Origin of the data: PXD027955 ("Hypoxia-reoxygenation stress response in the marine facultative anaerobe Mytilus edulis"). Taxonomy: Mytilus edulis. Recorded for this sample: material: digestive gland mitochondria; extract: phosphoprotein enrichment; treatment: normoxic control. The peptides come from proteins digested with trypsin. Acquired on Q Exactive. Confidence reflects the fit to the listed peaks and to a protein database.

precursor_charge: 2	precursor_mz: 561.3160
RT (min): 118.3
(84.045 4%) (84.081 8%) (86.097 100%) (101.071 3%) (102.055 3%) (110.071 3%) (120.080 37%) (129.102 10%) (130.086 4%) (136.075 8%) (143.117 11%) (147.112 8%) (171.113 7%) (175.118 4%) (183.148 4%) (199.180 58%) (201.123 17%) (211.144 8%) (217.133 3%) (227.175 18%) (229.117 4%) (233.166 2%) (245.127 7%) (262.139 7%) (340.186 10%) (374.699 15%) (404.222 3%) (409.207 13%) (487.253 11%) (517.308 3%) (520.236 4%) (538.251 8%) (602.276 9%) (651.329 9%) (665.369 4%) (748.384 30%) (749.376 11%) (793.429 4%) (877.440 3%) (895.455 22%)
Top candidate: IIFPLEFDK [very high, 99%]
Modifications: none | Theoretical neutral mass: 1120.6168 Da | Error: +0.5 ppm | Explained intensity: 83% | Precursor neutral mass: 1120.617 Da | Stretches of unproven order: none
Ions assigned:
imm L/I: 86.097
a2: 199.180
imm F: 120.080
y6: 748.384
y7: 895.455
b2: 227.175
y6++: 374.699
y3: 409.207
internal FPLE: 487.253
internal PLE: 340.186
y1-H2O: 129.102
internal PLEFD: 602.276
y5: 651.329
y1: 147.112
imm K-NH3: 84.081
y4: 538.251
internal PL: 211.144
internal FP: 245.127
y2: 262.139
y4-H2O: 520.236
y1-NH3: 130.086
imm E-H2O: 84.045
internal PL-CO: 183.148
y7-H2O: 877.440
internal FP-CO: 217.133
imm E: 102.055